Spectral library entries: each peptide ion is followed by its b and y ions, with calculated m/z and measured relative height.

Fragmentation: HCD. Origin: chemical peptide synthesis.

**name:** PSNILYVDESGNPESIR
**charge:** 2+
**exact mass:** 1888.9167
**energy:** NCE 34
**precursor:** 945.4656
Peak m/z, rel_int, Ion
175.12, 0.266, y1
185.09, 0.104, b2
288.20, 0.033, y2
299.14, 1.000, b3
375.24, 0.140, y3
412.22, 0.649, b4
504.28, 0.032, y4
525.30, 0.202, b5
601.33, 0.220, y5
688.37, 0.089, b6
715.37, 0.028, y6
772.39, 0.135, y7
787.43, 0.028, b7
859.43, 0.291, y8
902.46, 0.080, b8
988.47, 0.438, y9
1103.50, 0.658, y10
1202.56, 0.720, y11
1365.63, 0.934, y12
1478.71, 0.572, y13
1591.80, 0.044, y14
1705.84, 0.017, y15
1792.87, 0.020, y16

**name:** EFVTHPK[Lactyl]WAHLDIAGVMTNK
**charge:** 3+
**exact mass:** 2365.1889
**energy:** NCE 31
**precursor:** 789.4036
Peak m/z, rel_int, Ion
147.11, 0.598, y1
261.16, 1.000, y2
277.12, 0.856, b2
362.20, 0.712, y3
376.19, 0.174, b3
417.23, 0.088, y8^2
477.23, 0.188, b4
493.24, 0.592, y4
531.29, 0.083, y10^2
549.27, 0.018, b8^2
584.79, 0.070, b9^2
592.31, 0.123, y5
599.82, 0.149, y11^2
614.29, 0.412, b5
635.33, 0.036, y12^2
649.33, 0.405, y6
653.32, 0.665, b10^2
709.86, 0.121, b11^2
720.37, 0.311, y7
728.37, 0.115, y13^2
767.38, 0.874, b12^2
823.92, 0.198, b13^2
828.43, 0.245, y14^2
833.45, 0.404, y8
859.44, 0.230, b14^2
876.96, 0.949, y15^2
887.95, 0.516, b15^2
911.46, 0.167, b7
937.48, 0.248, b16^2
948.48, 0.564, y9
996.01, 0.300, y17^2
1045.55, 0.251, y18^2
1061.57, 0.504, y10
1097.54, 0.096, b8
1168.58, 0.494, b9
1198.62, 0.052, y11
1269.66, 0.086, y12
1305.64, 0.064, b10
1455.74, 0.042, y13
1533.75, 0.052, b12
1655.86, 0.007, y14
1752.91, 0.024, y15
1774.89, 0.008, b15

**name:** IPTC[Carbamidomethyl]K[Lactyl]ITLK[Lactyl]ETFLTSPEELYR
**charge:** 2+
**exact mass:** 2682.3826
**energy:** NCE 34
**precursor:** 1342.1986
Peak m/z, rel_int, Ion
175.12, 0.348, y1
211.14, 0.201, b2
312.19, 0.121, b3
338.18, 0.078, y2
451.27, 0.269, y3
580.31, 0.255, y4
709.35, 0.067, y5
806.40, 0.822, y6
893.44, 0.708, y7
994.48, 0.751, y8
1107.57, 0.511, y9
1254.64, 0.501, y10
1355.68, 0.701, y11
1484.73, 1.000, y12
1684.84, 0.784, y13
1797.93, 0.301, y14
1898.97, 0.693, y15

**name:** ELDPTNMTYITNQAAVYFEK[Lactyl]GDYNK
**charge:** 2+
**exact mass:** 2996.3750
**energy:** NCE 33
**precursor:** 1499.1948
Peak m/z, rel_int, Ion
147.11, 0.104, y1
243.13, 0.033, b2
261.16, 0.200, y2
358.16, 0.072, b3
424.22, 0.337, y3
539.25, 0.205, y4
556.26, 0.068, b5
596.27, 0.699, y5
670.30, 0.063, b6
796.38, 0.758, y6
801.34, 0.180, b7
902.39, 0.169, b8
925.43, 0.485, y7
1065.46, 0.145, b9
1072.49, 0.675, y8
1164.55, 0.036, y19^2
1178.54, 0.060, b10
1235.56, 1.000, y9
1334.63, 0.358, y10
1405.66, 0.419, y11
1476.70, 0.258, y12
1604.76, 0.057, y13
1718.80, 0.119, y14
1819.85, 0.242, y15
1932.93, 0.069, y16

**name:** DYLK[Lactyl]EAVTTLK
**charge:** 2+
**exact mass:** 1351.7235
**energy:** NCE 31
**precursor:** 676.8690
Peak m/z, rel_int, Ion
147.11, 0.228, y1
260.20, 0.110, y2
279.10, 1.000, b2
361.24, 0.208, y3
392.18, 0.130, b3
446.23, 0.001, b7^2
462.29, 0.344, y4
481.28, 0.135, y8^2
537.82, 0.163, y9^2
561.36, 0.160, y5
592.30, 0.056, b4
603.82, 0.002, b10^2
619.36, 0.021, y10^2
632.40, 0.377, y6
721.34, 0.023, b5
761.44, 0.851, y7
961.56, 0.790, y8
1074.64, 0.238, y9
1206.63, 0.005, b10

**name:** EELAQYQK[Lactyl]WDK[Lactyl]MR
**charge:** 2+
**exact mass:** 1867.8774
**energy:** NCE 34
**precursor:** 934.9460
Peak m/z, rel_int, Ion
175.12, 0.562, y1
259.09, 0.713, b2
306.16, 0.169, y2
372.18, 0.225, b3
506.28, 0.584, y3
621.30, 0.362, y4
807.38, 0.734, y5
1007.50, 0.833, y6
1135.56, 0.654, y7
1298.62, 1.000, y8
1426.68, 0.451, y9
1497.72, 0.322, y10

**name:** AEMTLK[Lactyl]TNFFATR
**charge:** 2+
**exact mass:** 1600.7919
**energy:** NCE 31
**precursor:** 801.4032
Peak m/z, rel_int, Ion
175.12, 0.427, y1
201.09, 0.871, b2
276.17, 0.137, y2
332.13, 0.148, b3
347.20, 0.242, y3
428.72, 0.006, y7^2
433.18, 0.235, b4
494.27, 0.306, y4
528.78, 0.149, y8^2
546.26, 0.168, b5
585.32, 0.066, y9^2
635.84, 0.011, y10^2
641.34, 0.168, y5
714.35, 0.008, b12^2
746.38, 0.045, b6
755.38, 0.356, y6
847.42, 0.075, b7
856.43, 0.828, y7
1056.55, 1.000, y8
1108.53, 0.018, b9
1169.63, 0.473, y9
1270.68, 0.294, y10
1326.64, 0.013, b11
1401.72, 0.128, y11
1427.69, 0.002, b12

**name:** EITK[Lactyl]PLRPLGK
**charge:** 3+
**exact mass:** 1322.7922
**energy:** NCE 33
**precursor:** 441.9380
Peak m/z, rel_int, Ion
147.11, 0.099, y1
204.13, 0.083, y2
243.13, 0.018, b2
285.69, 0.014, y5^2
317.22, 0.013, y3
342.23, 0.015, y6^2
390.76, 0.604, y7^2
414.27, 0.079, y4
490.82, 0.125, y8^2
541.34, 0.042, y9^2
570.37, 0.118, y5
683.46, 0.174, y6
780.51, 1.000, y7
980.63, 0.009, y8